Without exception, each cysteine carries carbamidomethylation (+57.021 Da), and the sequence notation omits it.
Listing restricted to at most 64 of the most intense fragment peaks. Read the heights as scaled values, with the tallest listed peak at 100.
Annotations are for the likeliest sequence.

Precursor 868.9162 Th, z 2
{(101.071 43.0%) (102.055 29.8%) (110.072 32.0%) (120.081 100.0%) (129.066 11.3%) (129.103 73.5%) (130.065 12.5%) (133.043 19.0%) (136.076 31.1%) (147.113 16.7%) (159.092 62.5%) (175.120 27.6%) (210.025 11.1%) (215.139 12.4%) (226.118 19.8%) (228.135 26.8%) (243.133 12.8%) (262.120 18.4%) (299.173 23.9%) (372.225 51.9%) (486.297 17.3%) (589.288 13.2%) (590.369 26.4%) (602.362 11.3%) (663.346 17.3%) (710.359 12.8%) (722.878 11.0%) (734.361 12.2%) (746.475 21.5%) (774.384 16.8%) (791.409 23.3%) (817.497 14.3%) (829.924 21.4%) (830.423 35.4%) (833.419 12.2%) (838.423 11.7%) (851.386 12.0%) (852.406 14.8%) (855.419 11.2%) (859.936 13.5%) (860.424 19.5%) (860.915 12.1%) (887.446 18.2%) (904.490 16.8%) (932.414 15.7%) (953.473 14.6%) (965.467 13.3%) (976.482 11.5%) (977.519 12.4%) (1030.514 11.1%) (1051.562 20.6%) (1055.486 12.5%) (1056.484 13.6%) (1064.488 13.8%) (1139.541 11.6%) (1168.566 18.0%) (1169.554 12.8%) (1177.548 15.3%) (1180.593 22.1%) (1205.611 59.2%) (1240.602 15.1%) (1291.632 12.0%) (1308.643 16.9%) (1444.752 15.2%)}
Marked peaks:
  147.11 y1 +K
  372.23 y3 +PQ
  663.35 y5 +YQ
  791.41 y6 +Q
  904.49 y7 +L
  1051.56 y8 +F
  1180.59 y9 +E
  1308.64 y10 +Q
  129.10 y1-18
  774.38 y6-17
  1291.63 y10-17
  710.36 y11-18^2+
  1056.48 b9-18
  101.07 imm Q
  102.06 imm E
  120.08 imm F
  136.08 imm Y
Likeliest peptide: GNQEQEFLQYQPQK
P(correct): 99%
Modified residues: none
Elemental formula: C76H113N21O26
Intensity explained: 38%
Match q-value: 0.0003
Precursor neutral mass: 1735.818 Da
Cleavage: one end was not made by the enzyme

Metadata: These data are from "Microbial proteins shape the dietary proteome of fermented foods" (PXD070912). Experimental condition: material: tempeh; extract: SDS lysate, S-Trap tryptic peptides. Proteolysis was carried out with trypsin. Instrument and fragmentation method: Orbitrap Exploris 480, HCD.